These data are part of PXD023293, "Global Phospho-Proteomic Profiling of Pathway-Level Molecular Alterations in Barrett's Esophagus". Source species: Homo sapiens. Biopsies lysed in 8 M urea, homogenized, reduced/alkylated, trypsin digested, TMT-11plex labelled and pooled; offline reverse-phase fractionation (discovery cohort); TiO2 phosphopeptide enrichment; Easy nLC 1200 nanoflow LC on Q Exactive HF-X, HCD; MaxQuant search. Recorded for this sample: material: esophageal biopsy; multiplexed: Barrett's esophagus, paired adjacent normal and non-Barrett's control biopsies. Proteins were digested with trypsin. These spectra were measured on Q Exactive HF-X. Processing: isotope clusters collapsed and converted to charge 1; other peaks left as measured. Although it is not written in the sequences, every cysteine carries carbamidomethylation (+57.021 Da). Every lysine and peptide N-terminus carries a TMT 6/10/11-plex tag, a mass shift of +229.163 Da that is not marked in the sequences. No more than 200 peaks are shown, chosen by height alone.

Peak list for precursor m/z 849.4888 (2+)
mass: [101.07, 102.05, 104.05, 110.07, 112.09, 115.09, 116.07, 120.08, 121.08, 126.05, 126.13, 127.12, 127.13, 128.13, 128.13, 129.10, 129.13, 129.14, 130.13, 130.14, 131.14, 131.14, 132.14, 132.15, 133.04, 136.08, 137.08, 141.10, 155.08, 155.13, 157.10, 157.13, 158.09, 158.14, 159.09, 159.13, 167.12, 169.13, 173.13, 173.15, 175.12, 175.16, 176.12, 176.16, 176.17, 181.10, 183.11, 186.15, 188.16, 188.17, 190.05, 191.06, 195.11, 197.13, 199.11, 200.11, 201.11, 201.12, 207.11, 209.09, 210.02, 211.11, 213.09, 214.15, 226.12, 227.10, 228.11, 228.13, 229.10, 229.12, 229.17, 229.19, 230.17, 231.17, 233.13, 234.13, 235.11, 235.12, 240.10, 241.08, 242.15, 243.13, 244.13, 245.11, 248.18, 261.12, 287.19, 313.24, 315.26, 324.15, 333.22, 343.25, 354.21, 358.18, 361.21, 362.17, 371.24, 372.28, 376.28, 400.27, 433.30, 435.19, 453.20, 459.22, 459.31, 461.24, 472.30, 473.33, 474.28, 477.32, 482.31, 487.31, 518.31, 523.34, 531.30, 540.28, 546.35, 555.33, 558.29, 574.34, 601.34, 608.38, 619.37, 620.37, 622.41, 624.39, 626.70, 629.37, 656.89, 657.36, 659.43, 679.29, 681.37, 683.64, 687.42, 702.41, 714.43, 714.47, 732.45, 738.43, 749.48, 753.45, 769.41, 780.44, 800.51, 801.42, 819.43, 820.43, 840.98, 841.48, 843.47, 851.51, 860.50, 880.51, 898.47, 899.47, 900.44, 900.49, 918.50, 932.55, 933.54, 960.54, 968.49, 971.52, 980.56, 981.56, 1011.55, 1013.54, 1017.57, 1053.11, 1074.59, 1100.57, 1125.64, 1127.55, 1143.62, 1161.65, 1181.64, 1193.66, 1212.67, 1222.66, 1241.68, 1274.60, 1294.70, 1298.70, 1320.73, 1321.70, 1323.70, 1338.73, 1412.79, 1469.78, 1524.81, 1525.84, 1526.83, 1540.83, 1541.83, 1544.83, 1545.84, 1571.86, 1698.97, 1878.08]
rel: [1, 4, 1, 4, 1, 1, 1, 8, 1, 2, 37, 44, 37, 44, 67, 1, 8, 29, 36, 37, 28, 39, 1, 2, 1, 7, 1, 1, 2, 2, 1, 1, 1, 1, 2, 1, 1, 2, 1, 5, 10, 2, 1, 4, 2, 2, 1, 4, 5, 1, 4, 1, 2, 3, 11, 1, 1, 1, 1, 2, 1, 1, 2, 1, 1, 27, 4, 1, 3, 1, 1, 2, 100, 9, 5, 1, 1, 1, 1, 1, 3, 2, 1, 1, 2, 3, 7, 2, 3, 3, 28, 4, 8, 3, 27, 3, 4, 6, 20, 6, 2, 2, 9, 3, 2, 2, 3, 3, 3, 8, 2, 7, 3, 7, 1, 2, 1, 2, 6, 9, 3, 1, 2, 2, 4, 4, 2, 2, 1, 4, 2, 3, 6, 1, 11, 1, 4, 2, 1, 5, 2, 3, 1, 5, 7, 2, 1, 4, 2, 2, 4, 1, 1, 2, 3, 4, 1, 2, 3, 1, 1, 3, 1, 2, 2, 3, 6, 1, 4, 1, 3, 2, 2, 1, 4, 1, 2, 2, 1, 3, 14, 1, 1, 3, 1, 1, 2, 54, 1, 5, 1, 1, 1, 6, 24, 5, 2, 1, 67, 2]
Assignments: y1 = 376.28 | y2 = 477.32 | y3 = 624.39 | y4 = 738.43 | y5 = 898.47 | y6 = 1011.55 | y9 = 1298.70 | b1 = 287.19 | b2 = 400.27 | b3 = 487.31 | b4 = 574.34 | b5 = 687.42 | b6 = 800.51 | b7 = 960.54 | b8 = 1074.59 | y8-H2O = 1193.66 | a2 = 372.28 | a3 = 459.31 | a4 = 546.35 | a5 = 659.43 | a7 = 932.55 | prec-NH3++ = 840.98 | F immonium = 120.08 | C(cam) immonium = 133.04 | tag ion = 230.17 | tag reporter = 126.13 | tag reporter = 127.12 | tag reporter = 127.13 | tag reporter = 128.13 | tag reporter = 128.13 | tag reporter = 129.13 | tag reporter = 129.14 | tag reporter = 130.13 | tag reporter = 130.14 | tag reporter = 131.14 | tag reporter = 131.14 | F immonium isotope = 121.08 | tag reporter isotope = 132.14 | tag reporter isotope = 132.15 | tag ion isotope = 231.17 | prec-NH3++ isotope = 841.48 | y5 isotope = 899.47
Suggested sequence: GLSSLLCNFTK [very high]
Modifications: only the fixed ones | Chemical formula: C70[13C]8H130N16[15N]2O21S | Cleavages seen: 10 of 10 | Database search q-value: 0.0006 | Protein: DNA-dependent protein kinase catalytic subunit (PRKDC, P78527) | Residues: 226-236 | Taxon: Homo sapiens | Precursor neutral mass: 1696.963 Da